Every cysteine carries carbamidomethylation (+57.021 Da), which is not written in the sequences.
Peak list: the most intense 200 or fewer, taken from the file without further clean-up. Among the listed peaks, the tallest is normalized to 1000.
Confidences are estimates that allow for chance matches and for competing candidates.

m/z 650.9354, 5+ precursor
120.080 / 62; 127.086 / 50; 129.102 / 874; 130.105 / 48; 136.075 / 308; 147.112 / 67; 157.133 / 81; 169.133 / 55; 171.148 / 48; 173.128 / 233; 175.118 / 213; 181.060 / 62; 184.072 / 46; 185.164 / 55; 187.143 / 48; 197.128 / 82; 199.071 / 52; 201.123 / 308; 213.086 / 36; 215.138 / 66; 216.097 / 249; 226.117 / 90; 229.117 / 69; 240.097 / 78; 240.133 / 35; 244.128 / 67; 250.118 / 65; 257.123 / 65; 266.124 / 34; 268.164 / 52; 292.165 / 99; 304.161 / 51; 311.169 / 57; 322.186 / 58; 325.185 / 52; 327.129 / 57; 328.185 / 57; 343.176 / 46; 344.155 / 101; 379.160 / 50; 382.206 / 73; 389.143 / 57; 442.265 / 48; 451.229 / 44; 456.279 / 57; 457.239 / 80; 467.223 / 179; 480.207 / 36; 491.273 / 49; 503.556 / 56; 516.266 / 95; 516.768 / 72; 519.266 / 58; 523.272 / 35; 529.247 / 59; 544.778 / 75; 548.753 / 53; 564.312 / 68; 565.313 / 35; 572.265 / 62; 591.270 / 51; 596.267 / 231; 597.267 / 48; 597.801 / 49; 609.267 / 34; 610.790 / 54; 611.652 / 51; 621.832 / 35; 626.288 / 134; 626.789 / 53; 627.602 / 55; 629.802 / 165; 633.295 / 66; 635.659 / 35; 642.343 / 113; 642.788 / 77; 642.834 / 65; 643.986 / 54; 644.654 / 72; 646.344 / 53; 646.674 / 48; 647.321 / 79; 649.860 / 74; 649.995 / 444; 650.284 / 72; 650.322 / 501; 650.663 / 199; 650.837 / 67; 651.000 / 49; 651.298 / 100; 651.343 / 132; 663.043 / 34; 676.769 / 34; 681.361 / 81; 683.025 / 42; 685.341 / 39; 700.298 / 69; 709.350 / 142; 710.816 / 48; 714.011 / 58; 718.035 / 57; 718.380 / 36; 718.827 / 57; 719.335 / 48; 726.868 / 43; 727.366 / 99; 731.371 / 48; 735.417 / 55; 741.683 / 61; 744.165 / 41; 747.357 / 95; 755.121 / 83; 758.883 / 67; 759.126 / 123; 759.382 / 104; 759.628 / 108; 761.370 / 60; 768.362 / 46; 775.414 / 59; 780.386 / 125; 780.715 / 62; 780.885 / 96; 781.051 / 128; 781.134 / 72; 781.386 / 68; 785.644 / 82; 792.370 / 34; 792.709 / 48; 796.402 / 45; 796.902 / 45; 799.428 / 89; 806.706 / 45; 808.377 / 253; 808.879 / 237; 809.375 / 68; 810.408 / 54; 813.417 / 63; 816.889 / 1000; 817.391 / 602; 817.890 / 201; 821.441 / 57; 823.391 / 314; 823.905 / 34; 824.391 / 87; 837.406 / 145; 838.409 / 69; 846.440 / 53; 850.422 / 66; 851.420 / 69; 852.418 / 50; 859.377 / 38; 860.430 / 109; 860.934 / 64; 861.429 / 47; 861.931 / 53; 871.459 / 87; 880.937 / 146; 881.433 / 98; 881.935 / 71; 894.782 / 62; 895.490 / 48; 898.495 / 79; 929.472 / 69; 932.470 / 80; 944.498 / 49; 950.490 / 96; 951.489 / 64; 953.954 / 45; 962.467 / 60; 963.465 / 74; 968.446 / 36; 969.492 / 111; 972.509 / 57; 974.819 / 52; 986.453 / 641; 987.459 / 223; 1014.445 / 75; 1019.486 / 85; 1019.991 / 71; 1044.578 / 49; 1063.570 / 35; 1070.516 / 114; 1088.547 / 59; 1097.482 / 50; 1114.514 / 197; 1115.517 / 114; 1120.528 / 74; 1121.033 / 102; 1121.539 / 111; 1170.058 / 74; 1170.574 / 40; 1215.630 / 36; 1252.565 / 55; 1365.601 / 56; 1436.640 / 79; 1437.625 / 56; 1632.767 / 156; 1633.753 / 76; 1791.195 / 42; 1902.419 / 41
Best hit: LSQQLDKVVTTNYKPVANHQYNIEYER (99%)
Molecular formula: C144H224N40O46
Theoretical neutral mass: 3249.6418 Da
Error: -0.4 ppm
Protein: General transcription factor IIF subunit 2 (GTF2F2, P13984)
Measured neutral mass: 3249.641 Da
Order not shown by the fragments: L1-S2, L5-D6, K7-V8
Marked peaks: y13^2 = 816.89; y7 = 986.45; y13^2+i = 817.39; y6 = 823.39; imm(Y) = 136.08; b2 = 201.12; y13-NH3^2 = 808.38; internal-SQ = 216.10; y13-NH3^2+i = 808.88; a2 = 173.13; y4 = 596.27; y7+i = 987.46; y1 = 175.12; y13^2+2i = 817.89; y8 = 1114.51; y3 = 467.22; y13 = 1632.77; y14^2 = 880.94; y5 = 709.35; y9^2 = 626.29; y19^3+2i = 781.05; y19^3 = 780.39; y8+i = 1115.52; y18^2+2i = 1121.54; y18^2+i = 1121.03; internal-SQQ = 344.16; internal-YK = 292.17; y14^2+i = 881.43; y18^3 = 747.36; y6+i = 824.39; y16^2 = 1019.49; internal-PV = 197.13; b4 = 457.24; internal-PVANHQ = 647.32; y11 = 1436.64; y18^2 = 1120.53; y19^2 = 1170.06; internal-PVAN = 382.21; y14^2+2i = 881.94; y16^2+i = 1019.99; internal-LD = 229.12; y13-NH3^2+2i = 809.38; y19^3+3i = 781.39; internal-DK = 244.13; internal-QQ = 257.12; precursor^4 = 813.42; y19^3+i = 780.72; y15^2 = 962.47; internal-PVANH = 519.27; b3-H2O = 311.17; y11^2 = 718.83; internal-LDKV = 456.28; y10 = 1365.60; internal-PV-CO = 169.13; y8-H2O^2 = 548.75; y9^2+i = 626.79; internal-PVA = 268.16; y24^3 = 974.82; y2 = 304.16; internal-TNY = 379.16; y8-NH3 = 1097.48; internal-DKVV = 442.27; y4+i = 597.27; y11^2+i = 719.34; b8-NH3 = 895.49; y12^2 = 768.36; y15-NH3^2 = 953.95; b6 = 685.34; internal-TTNY = 480.21; y7-H2O = 968.45; internal-HQ = 266.12

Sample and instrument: Organism: Homo sapiens. The sample: clinical group: histologically normal; time: fetal; material: testis; extract: basic reversed-phase peptide fractionation; method: basic reversed-phase fractionation, LTQ Orbitrap Elite; fraction: 11. Enzyme used for proteolysis: trypsin. Fragmentation type: HCD.